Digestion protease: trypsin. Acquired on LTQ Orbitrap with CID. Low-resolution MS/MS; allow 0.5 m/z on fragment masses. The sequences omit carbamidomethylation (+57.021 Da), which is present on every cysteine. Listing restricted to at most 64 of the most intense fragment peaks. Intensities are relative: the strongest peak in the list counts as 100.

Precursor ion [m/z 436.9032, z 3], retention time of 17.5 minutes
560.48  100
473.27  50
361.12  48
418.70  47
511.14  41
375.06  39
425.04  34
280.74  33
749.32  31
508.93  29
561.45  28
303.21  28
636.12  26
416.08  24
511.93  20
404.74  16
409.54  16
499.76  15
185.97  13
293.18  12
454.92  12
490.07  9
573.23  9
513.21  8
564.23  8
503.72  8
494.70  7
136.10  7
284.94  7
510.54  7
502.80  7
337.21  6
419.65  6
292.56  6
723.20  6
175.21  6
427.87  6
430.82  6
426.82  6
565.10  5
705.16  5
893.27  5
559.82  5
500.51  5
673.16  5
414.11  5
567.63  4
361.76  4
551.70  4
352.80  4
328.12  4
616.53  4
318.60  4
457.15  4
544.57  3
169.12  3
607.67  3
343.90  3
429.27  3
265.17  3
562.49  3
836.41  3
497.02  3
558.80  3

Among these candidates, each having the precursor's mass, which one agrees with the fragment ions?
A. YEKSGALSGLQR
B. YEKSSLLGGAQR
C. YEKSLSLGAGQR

The answer is A, YEKSGALSGLQR.

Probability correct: 99%
Annotated peaks: 175.21 y(1), 265.17 a(2), 280.74 y(5)++, 293.18 b(2), 303.21 y(2), 318.60 b(6)++, 337.21 y(6)++, 375.06 b(7)++, 416.08 y(3), 418.70 b(8)++, 473.27 y(4), 490.07 b(4)-H2O, 499.76 y(10)-H2O++, 503.72 b(10)++, 508.93 y(10)++, 560.48 y(5), 561.45 y(5) isotope, 564.23 y(11)-H2O++, 573.23 y(11)++, 636.12 b(6), 749.32 b(7), 836.41 b(8)